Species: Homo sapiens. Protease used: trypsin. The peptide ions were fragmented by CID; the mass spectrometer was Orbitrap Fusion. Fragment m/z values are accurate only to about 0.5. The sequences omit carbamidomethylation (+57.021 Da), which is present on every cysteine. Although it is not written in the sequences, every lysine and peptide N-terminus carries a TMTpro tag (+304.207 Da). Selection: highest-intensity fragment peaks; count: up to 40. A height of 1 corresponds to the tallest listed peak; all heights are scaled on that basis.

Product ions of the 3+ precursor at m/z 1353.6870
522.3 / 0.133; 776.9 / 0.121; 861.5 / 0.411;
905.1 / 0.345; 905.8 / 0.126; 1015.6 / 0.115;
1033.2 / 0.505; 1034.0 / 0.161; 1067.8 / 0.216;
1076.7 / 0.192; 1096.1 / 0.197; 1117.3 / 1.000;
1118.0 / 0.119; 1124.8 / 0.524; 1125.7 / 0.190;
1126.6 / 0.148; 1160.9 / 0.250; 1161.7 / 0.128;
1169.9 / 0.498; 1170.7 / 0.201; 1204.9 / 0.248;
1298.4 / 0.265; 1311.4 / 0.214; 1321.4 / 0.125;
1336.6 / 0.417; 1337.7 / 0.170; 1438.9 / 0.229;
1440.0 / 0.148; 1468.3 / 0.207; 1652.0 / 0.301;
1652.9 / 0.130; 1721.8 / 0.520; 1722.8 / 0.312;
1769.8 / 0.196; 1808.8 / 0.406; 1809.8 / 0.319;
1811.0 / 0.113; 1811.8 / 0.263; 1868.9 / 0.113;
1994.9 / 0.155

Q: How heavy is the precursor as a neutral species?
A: 4058.039 Da, the result of (m/z minus 1.00728) times 3.

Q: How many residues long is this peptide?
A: 28 residues long.

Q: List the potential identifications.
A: KYDFYINVCGPVSVSPCQPDSGACQVAK
Probability correct: 0.99

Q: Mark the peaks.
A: y2 (522.3); b7++ (776.9); y13++ (861.5); y14++ (905.1); b3 (1015.6); b12++ (1033.2); b13-H2O++ (1067.8); b13++ (1076.7); y18++ (1096.1); b14-H2O++ (1117.3); y19++ or y8 (1124.8); b15++ (1169.9); y20++ (1204.9); b17++ (1298.4); y22++ (1311.4); y10 (1336.6); y10 isotope (1337.7); b6 (1438.9); b6 isotope (1440.0); b20++ (1468.3); b8 (1652.0); b8 isotope (1652.9); y13 (1721.8); y13 isotope (1722.8); b26++ (1769.8); y14 (1808.8); y14 isotope (1809.8); b9 (1811.8); b10 (1868.9); y16 (1994.9)

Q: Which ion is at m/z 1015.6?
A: For m/z 1015.6, the assignment is b3: the first 3 residues (KYD), charge 1+.

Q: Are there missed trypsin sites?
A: No cut occurred after K1, so the count is 1.

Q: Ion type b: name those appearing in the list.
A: b3, b6, b7, b8, b9, b10, b12, b13, b15, b17, b20 and b26.

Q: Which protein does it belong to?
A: Cation-independent mannose-6-phosphate receptor (IGF2R, P11717), residues 656 to 683.